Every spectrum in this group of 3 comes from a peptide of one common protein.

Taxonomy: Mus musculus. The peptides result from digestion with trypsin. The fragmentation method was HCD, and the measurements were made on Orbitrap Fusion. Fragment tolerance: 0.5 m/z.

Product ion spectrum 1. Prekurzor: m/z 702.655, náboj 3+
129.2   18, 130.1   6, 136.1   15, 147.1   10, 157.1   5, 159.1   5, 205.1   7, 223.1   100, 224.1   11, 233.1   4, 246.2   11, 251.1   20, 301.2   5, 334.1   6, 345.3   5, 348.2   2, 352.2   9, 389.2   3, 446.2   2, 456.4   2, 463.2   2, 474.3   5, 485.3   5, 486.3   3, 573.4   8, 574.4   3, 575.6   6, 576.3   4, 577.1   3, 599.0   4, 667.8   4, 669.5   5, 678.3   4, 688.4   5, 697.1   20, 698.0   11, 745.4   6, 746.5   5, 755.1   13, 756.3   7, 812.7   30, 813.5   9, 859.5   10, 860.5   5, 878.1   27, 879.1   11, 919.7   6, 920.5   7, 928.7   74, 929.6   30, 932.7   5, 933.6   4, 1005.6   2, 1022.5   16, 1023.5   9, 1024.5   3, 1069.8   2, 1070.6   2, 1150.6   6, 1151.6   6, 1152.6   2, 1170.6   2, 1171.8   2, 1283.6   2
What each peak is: y1 +K 147.1; y2 +V 246.2; y3 +V 345.3; y4 +E 474.3; y5 +V 573.4; y6 +D 688.4; y7 +G 745.4; y8 +N 859.5; y9 +Y 1022.5; y10 +K 1150.6; y13(2+) +DGW 755.1; y14(2+) +D 812.7; y15(2+) +M 878.1; y16(2+) +T 928.7; b2 +SY 251.1; b3 +T 352.2; y1-H2O 129.2; b2-H2O 233.1; b3-H2O 334.1; a2 223.1; immonium Y 136.1; immonium W 159.1; y5 isotope 574.4; y8 isotope 860.5; y9 isotope 1023.5
Sequence: SYTMDDGWKYNGDVEVVK
Confidence in the match: 0.99

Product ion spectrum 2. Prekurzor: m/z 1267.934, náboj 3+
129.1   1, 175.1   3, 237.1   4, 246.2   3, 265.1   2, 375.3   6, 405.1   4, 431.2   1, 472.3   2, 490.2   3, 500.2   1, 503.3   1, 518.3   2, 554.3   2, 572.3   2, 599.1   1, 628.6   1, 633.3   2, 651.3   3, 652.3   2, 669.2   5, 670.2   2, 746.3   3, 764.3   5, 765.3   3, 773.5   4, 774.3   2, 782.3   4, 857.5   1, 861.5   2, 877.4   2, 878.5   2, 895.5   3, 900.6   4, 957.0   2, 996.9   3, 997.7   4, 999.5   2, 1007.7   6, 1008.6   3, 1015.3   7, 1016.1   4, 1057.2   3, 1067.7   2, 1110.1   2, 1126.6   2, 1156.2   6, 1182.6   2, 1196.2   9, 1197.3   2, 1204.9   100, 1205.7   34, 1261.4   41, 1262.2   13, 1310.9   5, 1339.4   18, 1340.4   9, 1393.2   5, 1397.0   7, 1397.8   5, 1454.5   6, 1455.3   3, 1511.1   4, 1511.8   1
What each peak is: y1 +R 175.1; y2 +A 246.2; y3 +E 375.3; y4 +D 490.2; y15(2+) 900.6; y16(2+) +L 957.0; y18(2+) +VT 1057.2; y20(2+) +PT 1156.2; y21(2+) +P 1204.9; y22(2+) +L 1261.4; y23(2+) +V 1310.9; y24(2+) +G 1339.4; y25(2+) +D 1397.0; y26(2+) +D 1454.5; y27(2+) +L 1511.1; b2 +TY 265.1; b6 669.2; b7 +I 782.3; b8 +L 895.5; b11 +DDG 1182.6; b21(2+) 1110.1; b26(2+) 1393.2; b6-H2O 651.3; b7-H2O 764.3; b8-H2O 877.4; a2 237.1; b6-H2O isotope 652.3; b6 isotope 670.2; b7-H2O isotope 765.3
Sequence: TYSSDDILDDGVLPPTVTLSETSYQSERLEDEAR
Confidence in the match: 0.99

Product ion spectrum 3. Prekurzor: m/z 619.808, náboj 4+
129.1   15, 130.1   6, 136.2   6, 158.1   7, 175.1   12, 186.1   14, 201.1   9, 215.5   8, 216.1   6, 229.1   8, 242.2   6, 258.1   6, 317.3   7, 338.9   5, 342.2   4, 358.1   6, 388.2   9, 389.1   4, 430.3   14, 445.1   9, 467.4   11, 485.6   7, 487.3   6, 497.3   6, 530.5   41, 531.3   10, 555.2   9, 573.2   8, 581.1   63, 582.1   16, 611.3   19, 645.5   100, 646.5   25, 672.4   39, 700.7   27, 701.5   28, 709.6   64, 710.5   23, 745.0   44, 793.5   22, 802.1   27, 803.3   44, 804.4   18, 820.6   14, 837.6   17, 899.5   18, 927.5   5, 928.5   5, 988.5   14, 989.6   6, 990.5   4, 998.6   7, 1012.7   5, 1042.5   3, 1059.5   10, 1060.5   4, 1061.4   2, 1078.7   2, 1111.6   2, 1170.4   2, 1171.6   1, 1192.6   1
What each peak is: y1 +R 175.1; y3 +VR 430.3; y5(2+) +MD 338.9; y7(2+) +LV 445.1; y10(2+) +TGN 581.1; y11(2+) +E 645.5; y13(2+) +AQ 745.0; y14(2+) +N 802.1; y15(2+) +A 837.6; b4 573.2; b5 +V 672.4; b6 +M 803.3; b8 +AN 988.5; b9(2+) or y9(2+) 530.5; y12(2+) or b12(2+) 709.6; b9 or y9 1059.5; b6 isotope 804.4; b8 isotope 989.6
Sequence: KWEEVMANAQETGNLVMDVRR
Confidence in the match: 0.99

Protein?
LIM domain only 7 (Lmo7, A0AAQ4VMW3).